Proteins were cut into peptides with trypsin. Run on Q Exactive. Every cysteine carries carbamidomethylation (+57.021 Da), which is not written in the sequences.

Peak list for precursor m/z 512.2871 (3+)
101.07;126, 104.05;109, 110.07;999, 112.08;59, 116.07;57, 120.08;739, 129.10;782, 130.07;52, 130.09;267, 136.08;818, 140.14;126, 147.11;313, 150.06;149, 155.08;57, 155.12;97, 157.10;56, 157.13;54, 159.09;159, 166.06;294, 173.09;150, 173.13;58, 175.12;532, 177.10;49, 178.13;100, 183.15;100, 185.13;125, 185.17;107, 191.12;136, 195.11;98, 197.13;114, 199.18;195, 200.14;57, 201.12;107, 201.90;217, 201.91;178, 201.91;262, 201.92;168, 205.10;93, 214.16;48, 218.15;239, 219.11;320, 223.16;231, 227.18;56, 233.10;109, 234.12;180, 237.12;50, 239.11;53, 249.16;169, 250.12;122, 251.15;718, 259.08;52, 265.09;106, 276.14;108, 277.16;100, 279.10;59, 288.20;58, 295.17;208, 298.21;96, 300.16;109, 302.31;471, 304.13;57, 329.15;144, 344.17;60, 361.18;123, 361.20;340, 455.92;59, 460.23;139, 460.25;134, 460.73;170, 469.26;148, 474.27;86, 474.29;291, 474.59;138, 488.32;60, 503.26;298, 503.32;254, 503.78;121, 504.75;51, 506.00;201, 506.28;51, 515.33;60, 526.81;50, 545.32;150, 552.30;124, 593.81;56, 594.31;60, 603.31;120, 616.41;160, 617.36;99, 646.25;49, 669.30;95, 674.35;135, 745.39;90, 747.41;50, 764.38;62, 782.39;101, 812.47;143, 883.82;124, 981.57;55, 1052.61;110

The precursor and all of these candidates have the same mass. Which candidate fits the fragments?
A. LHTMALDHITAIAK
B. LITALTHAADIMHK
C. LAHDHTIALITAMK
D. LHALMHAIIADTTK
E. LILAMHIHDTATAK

The peptide is LHTMALDHITAIAK (A). A count of matched b and y ions gives 10 for A, 2 for B, 3 for C, 2 for D and 3 for E.

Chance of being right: 98%
Annotated peaks: Imm-M 104.05, Imm-H 110.07, y1-H2O 129.10, y1-NH3 130.09, y1 147.11, y2-H2O 200.14, y2-NH3 201.12, y2 218.15, a2 223.16, b2 251.15, int(ALD) 300.16, int(TMA) 304.13, b8++ 460.23, y13+++ 474.59, y5 503.32, precursor-H2O+++ 506.28, y10++ 526.81, b11-H2O++ 593.81, b11-H2O++ iso1 594.31, y6 616.41, b7-H2O 764.38, b7 782.39, y9 981.57, y10 1052.61